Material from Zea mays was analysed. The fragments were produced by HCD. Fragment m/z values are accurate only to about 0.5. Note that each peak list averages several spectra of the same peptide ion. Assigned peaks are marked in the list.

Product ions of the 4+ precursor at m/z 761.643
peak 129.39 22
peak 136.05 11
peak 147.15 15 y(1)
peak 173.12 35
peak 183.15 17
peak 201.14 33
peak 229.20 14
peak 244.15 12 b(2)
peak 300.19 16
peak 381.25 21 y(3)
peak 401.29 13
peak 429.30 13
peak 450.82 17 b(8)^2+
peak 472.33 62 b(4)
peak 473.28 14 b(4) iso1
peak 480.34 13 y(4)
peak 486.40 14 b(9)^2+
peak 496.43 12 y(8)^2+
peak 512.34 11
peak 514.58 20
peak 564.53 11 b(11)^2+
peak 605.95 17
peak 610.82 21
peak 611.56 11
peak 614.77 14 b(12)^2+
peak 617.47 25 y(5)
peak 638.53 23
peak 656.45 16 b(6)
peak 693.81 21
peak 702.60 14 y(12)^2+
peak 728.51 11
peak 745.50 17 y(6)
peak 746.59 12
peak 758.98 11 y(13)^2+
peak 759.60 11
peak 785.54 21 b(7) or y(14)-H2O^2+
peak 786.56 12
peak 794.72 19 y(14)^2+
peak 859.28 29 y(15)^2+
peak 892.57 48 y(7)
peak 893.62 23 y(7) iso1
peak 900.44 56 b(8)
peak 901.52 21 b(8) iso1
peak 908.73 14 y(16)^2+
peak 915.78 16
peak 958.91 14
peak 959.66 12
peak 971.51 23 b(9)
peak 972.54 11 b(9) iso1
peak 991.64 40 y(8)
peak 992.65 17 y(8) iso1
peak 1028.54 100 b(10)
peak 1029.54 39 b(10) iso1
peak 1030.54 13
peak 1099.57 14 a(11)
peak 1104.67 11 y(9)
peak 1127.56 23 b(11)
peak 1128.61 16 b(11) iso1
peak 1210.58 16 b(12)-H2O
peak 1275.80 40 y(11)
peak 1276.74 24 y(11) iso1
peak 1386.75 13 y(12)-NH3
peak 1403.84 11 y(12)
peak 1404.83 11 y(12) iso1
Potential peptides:
- SRIDPSEDAGVTVEALQGNIVFQHVSFK - 99%
Modifications: none
Chemical formula: C134H211N37O44
Monoisotopic mass: 3042.5411 Da
Intensity explained: 70%
Residues the ladder does not order: S1-R2, I3-D4, P5-S6, E7-D8, G18-N19, S26-F27